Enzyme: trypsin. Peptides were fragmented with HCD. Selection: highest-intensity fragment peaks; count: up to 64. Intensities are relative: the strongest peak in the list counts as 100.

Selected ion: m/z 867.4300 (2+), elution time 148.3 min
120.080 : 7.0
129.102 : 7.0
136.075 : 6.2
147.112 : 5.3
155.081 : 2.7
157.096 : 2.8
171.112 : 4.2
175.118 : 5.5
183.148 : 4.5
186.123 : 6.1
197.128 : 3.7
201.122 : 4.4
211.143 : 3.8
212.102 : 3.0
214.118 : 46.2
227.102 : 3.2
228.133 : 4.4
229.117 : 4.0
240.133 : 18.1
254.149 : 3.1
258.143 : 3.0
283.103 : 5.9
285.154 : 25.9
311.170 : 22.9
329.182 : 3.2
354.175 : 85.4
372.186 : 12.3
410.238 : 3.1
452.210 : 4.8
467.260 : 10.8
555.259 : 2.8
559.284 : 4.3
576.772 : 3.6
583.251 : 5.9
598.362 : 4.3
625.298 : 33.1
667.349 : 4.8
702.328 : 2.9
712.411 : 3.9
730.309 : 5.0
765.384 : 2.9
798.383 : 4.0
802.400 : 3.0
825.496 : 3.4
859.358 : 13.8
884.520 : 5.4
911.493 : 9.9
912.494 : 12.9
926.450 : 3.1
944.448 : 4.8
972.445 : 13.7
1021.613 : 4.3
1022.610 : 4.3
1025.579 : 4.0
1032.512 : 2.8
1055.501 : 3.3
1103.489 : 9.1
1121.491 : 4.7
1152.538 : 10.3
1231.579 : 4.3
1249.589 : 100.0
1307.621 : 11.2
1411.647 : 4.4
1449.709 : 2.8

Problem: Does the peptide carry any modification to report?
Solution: Yes, namely carbamylation on the N-terminus.

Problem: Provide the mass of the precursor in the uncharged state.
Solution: 1732.845 Da, from (m/z − 1.00728) × 2.

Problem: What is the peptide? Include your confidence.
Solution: [+43.0058]-AVASLPPEQMFELMK
Assignment confidence: 99%

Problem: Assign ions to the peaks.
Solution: {"120.080": "imm F", "129.102": "y1-H2O", "147.112": "y1", "171.112": "int(VA)", "183.148": "int(LP-CO)", "186.123": "a2", "201.122": "int(SL)", "211.143": "int(LP)", "214.118": "b2", "227.102": "int(PE)", "240.133": "int(VAS-H2O)", "258.143": "int(VAS)", "285.154": "b3", "354.175": "b4-H2O", "372.186": "b4", "452.210": "int(PPEQ)", "467.260": "b5-H2O", "576.772": "y9++", "583.251": "int(PPEQM)", "625.298": "y10++", "667.349": "y5", "798.383": "y6", "926.450": "y7", "1152.538": "y9", "1231.579": "y10-H2O", "1249.589": "y10", "1449.709": "y12"}

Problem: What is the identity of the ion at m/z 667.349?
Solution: You are looking at y5 at m/z 667.349, which corresponds to the last 5 residues (FELMK), charge 1+.